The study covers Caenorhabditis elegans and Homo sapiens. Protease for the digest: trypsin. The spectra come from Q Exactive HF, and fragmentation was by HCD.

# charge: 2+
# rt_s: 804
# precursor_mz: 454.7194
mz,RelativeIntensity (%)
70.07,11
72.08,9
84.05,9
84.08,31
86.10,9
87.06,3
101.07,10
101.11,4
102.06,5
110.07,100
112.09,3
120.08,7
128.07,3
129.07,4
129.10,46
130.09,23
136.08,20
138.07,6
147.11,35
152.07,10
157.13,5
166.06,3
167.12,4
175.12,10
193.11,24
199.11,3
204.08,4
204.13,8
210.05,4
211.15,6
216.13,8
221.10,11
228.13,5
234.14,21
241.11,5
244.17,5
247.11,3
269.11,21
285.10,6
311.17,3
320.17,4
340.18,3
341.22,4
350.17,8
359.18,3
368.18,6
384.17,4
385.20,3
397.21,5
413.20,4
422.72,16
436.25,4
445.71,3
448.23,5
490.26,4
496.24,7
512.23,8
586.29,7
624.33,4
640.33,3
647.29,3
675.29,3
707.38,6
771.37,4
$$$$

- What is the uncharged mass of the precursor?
  907.424 Da, which is the difference m/z − 1.00728 multiplied by 2.

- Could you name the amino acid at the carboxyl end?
  K, lysine.

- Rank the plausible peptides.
  HM[+15.9949]VQYSK
Posterior probability: 0.99

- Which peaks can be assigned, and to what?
  147.11 → y1 +K
234.14 → y2 +S
397.21 → y3 +Y
624.33 → y5 +VQ
771.37 → y6 +M[+15.9949]
285.10 → b2 +HM[+15.9949]
384.17 → b3 +V
512.23 → b4 +Q
675.29 → b5 +Y
129.10 → y1-H2O
130.09 → y1-NH3
216.13 → y2-H2O
707.38 → y6-CH4SO
221.10 → b2-CH4SO
320.17 → b3-CH4SO
448.23 → b4-CH4SO
422.72 → precursor-CH4SO++
445.71 → precursor-H2O++
228.13 → int. VQ
247.11 → int. M[+15.9949]V
72.08 → imm. V
84.05 → imm. Q-NH3
84.08 → imm. K-NH3
101.07 → imm. Q
101.11 → imm. K
110.07 → imm. H
136.08 → imm. Y

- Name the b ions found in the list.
  b2, b3, b4 and b5.

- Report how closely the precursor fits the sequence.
  Compared with the calculated m/z (454.7184), the error amounts to +2.3 ppm.

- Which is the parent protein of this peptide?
  RNAi-Induced Longevity (ril-1, O17694, Caenorhabditis elegans), residues 90 to 96.

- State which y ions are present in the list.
  y1, y2, y3, y5 and y6.